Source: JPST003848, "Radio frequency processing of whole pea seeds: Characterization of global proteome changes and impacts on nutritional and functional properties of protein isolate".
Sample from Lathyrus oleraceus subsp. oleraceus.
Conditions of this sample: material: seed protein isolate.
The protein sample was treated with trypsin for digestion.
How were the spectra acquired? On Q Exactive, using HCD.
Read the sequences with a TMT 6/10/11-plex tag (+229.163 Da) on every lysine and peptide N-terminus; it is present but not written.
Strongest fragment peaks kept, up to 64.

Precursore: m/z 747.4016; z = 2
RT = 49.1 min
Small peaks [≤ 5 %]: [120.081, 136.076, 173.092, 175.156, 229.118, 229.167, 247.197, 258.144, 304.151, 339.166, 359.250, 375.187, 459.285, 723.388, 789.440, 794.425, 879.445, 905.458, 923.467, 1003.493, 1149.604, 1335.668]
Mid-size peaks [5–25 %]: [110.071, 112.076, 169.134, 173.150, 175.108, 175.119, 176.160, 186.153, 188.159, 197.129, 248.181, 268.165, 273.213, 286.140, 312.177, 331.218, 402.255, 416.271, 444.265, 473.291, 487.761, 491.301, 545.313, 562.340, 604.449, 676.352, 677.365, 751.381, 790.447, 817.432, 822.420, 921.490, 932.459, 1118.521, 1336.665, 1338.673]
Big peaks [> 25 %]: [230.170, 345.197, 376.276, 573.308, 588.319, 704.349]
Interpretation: DVEMIDADK
Confidence: 0.99
Theoretical neutral mass: 1492.7849 Da; Intensity explained: 64%; Bonds covered: 8 of 8; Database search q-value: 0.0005; Observed mass: 1492.789 Da
Peak assignments: 376.28 [y1] | 491.30 [y2] | 562.34 [y3] | 677.37 [y4] | 790.45 [y5] | 921.49 [y6] | 1149.60 [y8] | 345.20 [b1] | 444.27 [b2] | 573.31 [b3] | 704.35 [b4] | 817.43 [b5] | 932.46 [b6] | 1003.49 [b7] | 1118.52 [b8] | 359.25 [y1-NH3] | 473.29 [y2-H2O] | 416.27 [a2] | 545.31 [a3] | 676.35 [a4] | 789.44 [a5] | 229.12 [int. VE] | 230.17 [intact tag]